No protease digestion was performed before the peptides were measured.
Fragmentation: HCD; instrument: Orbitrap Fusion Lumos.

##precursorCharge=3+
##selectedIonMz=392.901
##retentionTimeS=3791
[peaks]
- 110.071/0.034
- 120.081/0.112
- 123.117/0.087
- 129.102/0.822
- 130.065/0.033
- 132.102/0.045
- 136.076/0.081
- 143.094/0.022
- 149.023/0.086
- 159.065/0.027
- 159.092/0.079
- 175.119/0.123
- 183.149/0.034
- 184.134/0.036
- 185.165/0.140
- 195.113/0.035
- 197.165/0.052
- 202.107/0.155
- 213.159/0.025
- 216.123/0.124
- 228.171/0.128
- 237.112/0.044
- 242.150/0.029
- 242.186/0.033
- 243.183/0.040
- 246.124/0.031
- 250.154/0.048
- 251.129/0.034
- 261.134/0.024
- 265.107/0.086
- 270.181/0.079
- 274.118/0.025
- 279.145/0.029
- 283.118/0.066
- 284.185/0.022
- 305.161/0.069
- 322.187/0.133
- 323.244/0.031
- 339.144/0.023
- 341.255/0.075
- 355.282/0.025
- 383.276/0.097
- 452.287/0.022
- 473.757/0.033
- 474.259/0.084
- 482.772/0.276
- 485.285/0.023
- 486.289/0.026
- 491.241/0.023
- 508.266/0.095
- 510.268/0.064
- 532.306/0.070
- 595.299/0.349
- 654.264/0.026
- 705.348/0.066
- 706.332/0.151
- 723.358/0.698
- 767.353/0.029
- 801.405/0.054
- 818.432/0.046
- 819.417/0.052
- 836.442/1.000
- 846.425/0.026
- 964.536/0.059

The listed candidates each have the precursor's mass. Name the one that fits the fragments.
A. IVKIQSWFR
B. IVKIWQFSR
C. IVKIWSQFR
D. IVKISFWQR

A, sequence IVKIQSWFR. Count of matched b and y ions: 11 for A, 8 for B, 9 for C and 8 for D.

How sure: 0.99
Ions assigned: 120.08 imm F, 159.09 imm W, 175.12 y1, 185.17 a2, 213.16 b2, 228.17 internal VK, 242.15 internal IQ, 242.19 internal KI, 246.12 y3-NH3(2+), 274.12 internal SW, 305.16 y2-NH3, 322.19 y2, 323.24 b3-H2O, 341.26 b3, 474.26 y7-NH3(2+), 482.77 y7(2+), 491.24 y3-NH3, 508.27 y3, 532.31 y8(2+), 595.30 y4, 705.35 y5-H2O, 706.33 y5-NH3, 723.36 y5, 818.43 y6-H2O, 819.42 y6-NH3, 836.44 y6, 964.54 y7